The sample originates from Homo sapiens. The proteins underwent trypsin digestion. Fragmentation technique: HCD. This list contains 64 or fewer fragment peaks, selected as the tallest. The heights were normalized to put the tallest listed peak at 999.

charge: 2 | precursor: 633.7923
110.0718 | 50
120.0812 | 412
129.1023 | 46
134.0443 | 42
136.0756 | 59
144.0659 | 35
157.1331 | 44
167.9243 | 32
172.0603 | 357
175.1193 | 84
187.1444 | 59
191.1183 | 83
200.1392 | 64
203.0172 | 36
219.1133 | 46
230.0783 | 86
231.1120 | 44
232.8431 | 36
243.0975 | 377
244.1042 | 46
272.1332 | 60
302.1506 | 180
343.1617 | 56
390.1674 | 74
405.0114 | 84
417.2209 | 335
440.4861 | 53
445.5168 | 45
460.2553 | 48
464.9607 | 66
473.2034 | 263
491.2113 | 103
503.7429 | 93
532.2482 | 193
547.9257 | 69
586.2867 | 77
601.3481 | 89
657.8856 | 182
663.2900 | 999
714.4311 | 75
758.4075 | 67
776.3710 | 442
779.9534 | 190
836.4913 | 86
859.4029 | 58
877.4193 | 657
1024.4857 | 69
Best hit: (ac)-EAFTIMDQNR [likely]; else (ac)-EAFTLMDQNR [unlikely]
Neutral mass: 1265.570 Da
Fragment annotation, taking the likeliest candidate:
immonium F 120.0812
a1 144.0659
b1 172.0603
y1 175.1193
int(AF-CO) 191.1183
int(AF) 219.1133
b2 243.0975
y2-NH3 272.1332
b3 390.1674
y3 417.2209
b4-H2O 473.2034
b4 491.2113
y8-H2O²⁺ 503.7429
y4 532.2482
b5-H2O 586.2867
y5 663.2900
y6 776.3710
y7-H2O 859.4029
y7 877.4193
y8 1024.4857